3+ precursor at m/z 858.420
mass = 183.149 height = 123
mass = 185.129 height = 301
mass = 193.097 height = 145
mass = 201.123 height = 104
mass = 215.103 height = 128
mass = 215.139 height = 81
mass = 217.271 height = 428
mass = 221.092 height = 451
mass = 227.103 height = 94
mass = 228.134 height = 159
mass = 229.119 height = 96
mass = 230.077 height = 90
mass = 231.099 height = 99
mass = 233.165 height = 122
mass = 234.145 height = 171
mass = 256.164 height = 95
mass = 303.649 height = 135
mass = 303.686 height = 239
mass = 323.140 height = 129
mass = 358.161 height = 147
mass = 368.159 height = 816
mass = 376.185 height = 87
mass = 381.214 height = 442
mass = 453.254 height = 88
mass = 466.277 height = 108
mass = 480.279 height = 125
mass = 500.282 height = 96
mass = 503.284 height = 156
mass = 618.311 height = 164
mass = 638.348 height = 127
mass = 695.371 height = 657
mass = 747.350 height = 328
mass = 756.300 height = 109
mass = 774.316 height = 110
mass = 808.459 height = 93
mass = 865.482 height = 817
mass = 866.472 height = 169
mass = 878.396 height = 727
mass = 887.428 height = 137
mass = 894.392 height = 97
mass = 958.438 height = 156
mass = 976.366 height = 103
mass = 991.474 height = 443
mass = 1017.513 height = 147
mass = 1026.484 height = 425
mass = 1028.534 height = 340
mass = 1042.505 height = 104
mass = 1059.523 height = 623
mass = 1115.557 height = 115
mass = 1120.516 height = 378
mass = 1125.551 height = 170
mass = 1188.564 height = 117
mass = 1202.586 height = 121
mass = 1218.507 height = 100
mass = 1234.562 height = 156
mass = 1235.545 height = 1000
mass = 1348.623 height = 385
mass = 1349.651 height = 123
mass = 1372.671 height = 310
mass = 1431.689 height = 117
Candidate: VDTEEEAIALANDSSYGLGGTVFSK
Estimated confidence: highly likely
Mods: none
Monoisotopic mass: 2572.2181 Da
Cleavages seen: 14 of 24
Protein: NAD-dependent succinate-semialdehyde dehydrogenase (IGS65_007430, A0AAX1K196)
Protein positions: 372-396
Observed mass: 2572.238 Da
Ion assignments:
y2 +SK: 234.145
y3 +F: 381.214
y4 +V: 480.279
y6 +GT: 638.348
y7 +G: 695.371
y8 +L: 808.459
y9 +G: 865.482
y10 +Y: 1028.534
y11 +S: 1115.557
y12 +S: 1202.586
y14 +ND: 1431.689
b2 +VD: 215.103
b7: 774.316
b9 +IA: 958.438
b7-H2O: 756.300
internal GLG: 228.134
internal AIA: 256.164

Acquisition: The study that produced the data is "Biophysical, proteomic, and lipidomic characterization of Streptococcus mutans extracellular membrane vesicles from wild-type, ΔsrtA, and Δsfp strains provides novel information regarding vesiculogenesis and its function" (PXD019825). The sample material stems from Streptococcus mutans serotype C. Sample conditions: material: cytoplasmic membrane; medium: Terleckyj defined medium; genotype: wild type. Protein digestion was performed with trypsin. Run on Q Exactive HF.